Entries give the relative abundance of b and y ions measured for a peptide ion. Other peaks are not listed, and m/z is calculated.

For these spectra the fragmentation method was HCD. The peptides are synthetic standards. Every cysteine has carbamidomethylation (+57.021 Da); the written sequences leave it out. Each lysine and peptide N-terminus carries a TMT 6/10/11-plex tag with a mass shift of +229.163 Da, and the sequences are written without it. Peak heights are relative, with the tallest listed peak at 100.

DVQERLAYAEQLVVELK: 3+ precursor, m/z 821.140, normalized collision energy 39
345.20 23 b(1)
376.28 47 y(1)
429.24 9 b(5)++
444.27 10 b(2)
489.36 43 y(2)
521.30 5 b(7)++
572.32 11 b(3)
602.83 6 b(8)++
618.40 38 y(3)
638.35 13 b(9)++
701.37 9 b(4)
702.87 43 b(10)++
717.47 44 y(4)
766.90 100 b(11)++
816.54 21 y(5)
823.44 48 b(12)++
872.98 26 b(13)++
922.51 6 b(14)++
929.62 8 y(6)
987.03 4 b(15)++
1059.11 6 y(16)++
1186.72 4 y(8)
1404.73 8 b(10)
1532.79 5 b(11)

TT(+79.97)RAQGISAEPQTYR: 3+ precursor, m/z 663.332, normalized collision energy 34
175.12 35 y(1)
331.22 5 b(1)
332.67 17 y(5)++
334.67 9 b(3)++
338.18 6 y(2)
370.19 5 b(4)++
434.22 14 b(5)++
439.23 4 y(3)
462.73 11 b(6)++
512.23 4 b(2)
519.27 17 b(7)++
562.79 7 b(8)++
567.29 3 y(4)
598.31 7 b(9)++
662.83 100 b(10)++
664.34 100 y(5)
711.35 1 b(11)++
738.88 27 y(13)++
775.38 5 b(12)++
793.38 10 y(6)
825.91 1 b(13)++
864.42 11 y(7)
867.43 15 b(5)
907.44 5 b(14)++
951.45 25 y(8)
1064.54 3 y(9)
1121.56 8 y(10)
1249.62 3 y(11)
1320.65 2 y(12)

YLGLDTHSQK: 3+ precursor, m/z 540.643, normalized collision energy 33
364.72 32 y(4)++
376.28 25 y(1)
393.23 9 b(1)
415.24 66 y(5)++
472.75 2 y(6)++
504.33 33 y(2)
506.32 4 b(2)
515.28 17 b(7)++
529.30 4 y(7)++
557.81 2 y(8)++
558.80 18 b(8)++
563.34 8 b(3)
591.37 100 y(3)
614.35 5 y(9)++
622.83 4 b(9)++
676.42 6 b(4)
728.43 6 y(4)
791.45 72 b(5)
829.47 2 y(5)
892.50 29 b(6)

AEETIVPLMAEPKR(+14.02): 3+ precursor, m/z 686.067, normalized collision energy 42
189.13 30 y(1)
301.21 35 b(1)
322.23 30 y(3)++
422.27 3 y(5)++
430.25 19 b(2)
487.79 4 y(6)++
544.33 2 y(7)++
559.29 37 b(3)
592.85 36 y(8)++
643.45 21 y(3)
660.34 100 b(4)
773.42 67 b(5)
872.49 43 b(6)
878.50 5 y(13)++
969.55 2 b(7)
974.57 11 y(6)
1082.63 2 b(8)
1087.65 7 y(7)
1184.70 50 y(8)
1283.77 8 y(9)
1396.85 2 y(10)
1413.75 2 b(11)